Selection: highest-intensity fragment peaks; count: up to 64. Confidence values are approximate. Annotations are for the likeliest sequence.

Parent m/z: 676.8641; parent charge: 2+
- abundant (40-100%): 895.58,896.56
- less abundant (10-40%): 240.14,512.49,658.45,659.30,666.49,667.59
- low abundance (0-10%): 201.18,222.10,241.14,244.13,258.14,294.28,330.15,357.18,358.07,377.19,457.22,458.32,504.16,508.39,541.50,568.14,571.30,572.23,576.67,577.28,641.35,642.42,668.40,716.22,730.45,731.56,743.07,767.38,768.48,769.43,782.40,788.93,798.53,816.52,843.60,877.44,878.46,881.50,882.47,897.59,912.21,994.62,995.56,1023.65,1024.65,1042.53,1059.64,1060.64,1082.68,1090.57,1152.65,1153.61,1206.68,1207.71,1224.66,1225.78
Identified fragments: y(2) +FK = 294.28, y(3) +Y = 457.22, y(4) +N = 571.30, y(6) +NL = 798.53, y(7) +P = 895.58, y(8) +K = 1023.65, y(8)^2+ = 512.49, y(9) +E = 1152.65, b(2) +SL = 201.18, b(3) +E = 330.15, b(4) +K = 458.32, b(7) +PNL = 782.40, b(9) +NY = 1059.64, b(10) +F = 1206.68, y(5)-H2O = 666.49, y(9)-H2O^2+ = 568.14, b(9)-NH3 = 1042.53, y(8) 13C = 1024.65, b(9) 13C = 1060.64, y(9) 13C = 1153.61, b(10) 13C = 1207.71
Putative peptide: SLEKPNLNYFK
Probability: 99%
PTMs: none
Formula: C63H97N15O18
Calculated mass: 1351.7136 Da
Precursor mass error: +0.0 ppm
Matched intensity: 51%
Bonds covered: 8 of 10
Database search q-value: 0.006
Neutral mass: 1351.714 Da
Specificity: one end was not made by the enzyme

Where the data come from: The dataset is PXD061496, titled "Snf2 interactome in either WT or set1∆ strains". The origin of the sample is Saccharomyces cerevisiae. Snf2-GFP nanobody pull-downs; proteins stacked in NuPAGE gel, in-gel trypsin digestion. Experimental condition: material: Snf2-GFP affinity purification; extract: GFP nanobody pull-down, in-gel trypsin digest. The peptides come from proteins digested with trypsin. The peptides were measured on Orbitrap Fusion. Low-resolution MS/MS; allow 0.5 m/z on fragment masses.